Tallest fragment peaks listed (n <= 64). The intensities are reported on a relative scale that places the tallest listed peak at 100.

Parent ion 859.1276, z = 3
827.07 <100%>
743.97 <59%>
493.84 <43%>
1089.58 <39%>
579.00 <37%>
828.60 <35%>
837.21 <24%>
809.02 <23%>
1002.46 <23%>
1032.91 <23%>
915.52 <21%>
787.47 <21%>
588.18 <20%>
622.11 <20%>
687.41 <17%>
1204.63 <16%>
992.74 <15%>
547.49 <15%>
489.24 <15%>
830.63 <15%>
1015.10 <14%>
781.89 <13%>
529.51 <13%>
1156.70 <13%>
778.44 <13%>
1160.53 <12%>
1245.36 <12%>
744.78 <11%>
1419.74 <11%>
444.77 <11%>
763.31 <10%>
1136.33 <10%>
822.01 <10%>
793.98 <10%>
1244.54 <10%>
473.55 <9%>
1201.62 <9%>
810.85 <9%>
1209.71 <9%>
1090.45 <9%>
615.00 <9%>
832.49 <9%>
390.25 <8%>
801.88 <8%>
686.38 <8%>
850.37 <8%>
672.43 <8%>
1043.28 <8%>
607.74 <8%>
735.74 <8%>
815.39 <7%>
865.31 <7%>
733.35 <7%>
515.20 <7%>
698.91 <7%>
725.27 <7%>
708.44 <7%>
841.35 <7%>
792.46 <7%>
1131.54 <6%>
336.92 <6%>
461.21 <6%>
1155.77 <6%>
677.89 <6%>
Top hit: (tmt)-K(tmt)LGNDAVSQDSSSPALSGVER
Estimated probability: 99%
Alternative assignments: none
Calculated monoisotopic mass: 2574.3655 Da; Matched intensity: 40%; Bonds covered: 10 of 20; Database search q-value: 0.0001; Source protein: F-actin-uncapping protein LRRC16A (CARMIL1, Q5VZK9); Protein's organism: Homo sapiens; Neutral mass: 2574.361 Da
Fragment annotation: 493.84 b5^2+, 529.51 b6^2+, 579.00 b7^2+, 686.38 b9^2+, 743.97 b10^2+, 778.44 b11-H2O^2+, 787.47 b11^2+, 822.01 b12-H2O^2+, 828.60 y8, 915.52 y9, 1002.46 y10, 1015.10 b16^2+, 1089.58 y11, 1090.45 y11 M+1, 1156.70 b7, 1201.62 b20^2+, 1204.63 y12, 1419.74 y14

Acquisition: Biological source: Homo sapiens. The sample: fraction: 5. Digest: trypsin. MS instrument: Orbitrap Fusion Lumos | fragmentation: CID. Fragment masses are of low resolution, good to about 0.5 m/z.